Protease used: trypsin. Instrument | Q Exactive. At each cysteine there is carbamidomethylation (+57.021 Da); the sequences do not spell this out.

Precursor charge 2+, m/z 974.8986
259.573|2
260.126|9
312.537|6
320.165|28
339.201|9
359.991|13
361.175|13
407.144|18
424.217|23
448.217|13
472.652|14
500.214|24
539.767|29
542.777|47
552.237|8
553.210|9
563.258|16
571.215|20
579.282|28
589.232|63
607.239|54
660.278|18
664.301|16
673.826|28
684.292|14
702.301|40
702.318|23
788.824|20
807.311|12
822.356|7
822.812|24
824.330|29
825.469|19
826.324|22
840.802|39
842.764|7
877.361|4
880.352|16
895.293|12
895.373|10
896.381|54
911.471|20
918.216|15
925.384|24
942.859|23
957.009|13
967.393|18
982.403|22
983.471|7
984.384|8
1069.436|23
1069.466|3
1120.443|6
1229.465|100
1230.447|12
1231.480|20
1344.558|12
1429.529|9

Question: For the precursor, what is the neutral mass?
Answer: 1947.783 Da. Working: subtract the proton mass 1.00728 from the m/z, then multiply by 2.

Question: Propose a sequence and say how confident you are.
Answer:
1. [Acetyl]-AASTM[Oxidation]SICSSACTDSWR	0.99

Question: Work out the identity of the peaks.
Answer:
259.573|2 n/a
260.126|9 internal AST
312.537|6 n/a
320.165|28 n/a
339.201|9 n/a
359.991|13 n/a
361.175|13 n/a
407.144|18 n/a
424.217|23 n/a
448.217|13 n/a
472.652|14 n/a
500.214|24 n/a
539.767|29 n/a
542.777|47 n/a
552.237|8 n/a
553.210|9 n/a
563.258|16 y4
571.215|20 n/a
579.282|28 n/a
589.232|63 b6-18
607.239|54 b6
660.278|18 n/a
664.301|16 y5
673.826|28 n/a
684.292|14 n/a
702.301|40 n/a
702.318|23 b7-18
788.824|20 n/a
807.311|12 y6-17
822.356|7 n/a
822.812|24 n/a
824.330|29 y6
825.469|19 n/a
826.324|22 n/a
840.802|39 n/a
842.764|7 n/a
877.361|4 y7-18
880.352|16 b8
895.293|12 n/a
895.373|10 y7
896.381|54 n/a
911.471|20 n/a
918.216|15 n/a
925.384|24 n/a
942.859|23 n/a
957.009|13 n/a
967.393|18 b9
982.403|22 y8
983.471|7 n/a
984.384|8 n/a
1069.436|23 y9
1069.466|3 n/a
1120.443|6 n/a
1229.465|100 y10
1230.447|12 n/a
1231.480|20 n/a
1344.558|12 n/a
1429.529|9 n/a

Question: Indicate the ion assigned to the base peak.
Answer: For m/z 1229.465, the assignment is y10: the last 10 residues (CSSACTDSWR), charge 1+.